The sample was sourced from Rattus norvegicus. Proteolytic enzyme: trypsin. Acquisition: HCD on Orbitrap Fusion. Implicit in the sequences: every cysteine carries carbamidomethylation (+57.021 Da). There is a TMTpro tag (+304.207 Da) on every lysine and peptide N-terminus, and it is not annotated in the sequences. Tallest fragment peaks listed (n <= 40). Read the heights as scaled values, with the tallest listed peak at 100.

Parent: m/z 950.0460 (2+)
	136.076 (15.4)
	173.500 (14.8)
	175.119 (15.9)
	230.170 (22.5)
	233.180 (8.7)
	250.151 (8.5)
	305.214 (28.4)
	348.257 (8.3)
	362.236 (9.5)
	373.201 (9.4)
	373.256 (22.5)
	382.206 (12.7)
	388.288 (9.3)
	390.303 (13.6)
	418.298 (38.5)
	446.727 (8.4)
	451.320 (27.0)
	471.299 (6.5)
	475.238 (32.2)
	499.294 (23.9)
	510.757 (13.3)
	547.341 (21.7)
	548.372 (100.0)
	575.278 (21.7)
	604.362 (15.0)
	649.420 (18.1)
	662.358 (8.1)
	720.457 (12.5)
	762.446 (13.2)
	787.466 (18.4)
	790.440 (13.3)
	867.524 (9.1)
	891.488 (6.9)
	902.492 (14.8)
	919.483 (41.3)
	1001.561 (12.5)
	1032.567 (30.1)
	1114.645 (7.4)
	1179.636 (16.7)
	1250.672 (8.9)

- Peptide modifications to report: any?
  The answer is no.

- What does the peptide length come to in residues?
  11 amino acid residues.

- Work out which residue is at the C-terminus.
  K (lysine).

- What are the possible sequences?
  - LEGWELFATPK 0.99

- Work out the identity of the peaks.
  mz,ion
305.214,tag ion
390.303,a1
418.298,b1
451.320,y1
547.341,b2
548.372,y2
604.362,b3
649.420,y3
720.457,y4
762.446,a4
790.440,b4
867.524,y5
891.488,a5
919.483,b5
1032.567,b6
1179.636,b7
1250.672,b8

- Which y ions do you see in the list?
  y1, y2, y3, y4 and y5.

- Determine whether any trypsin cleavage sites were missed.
  No site was missed.

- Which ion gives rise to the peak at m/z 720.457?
  m/z 720.457 corresponds to y4, i.e. the last 4 residues (ATPK), charge 1+.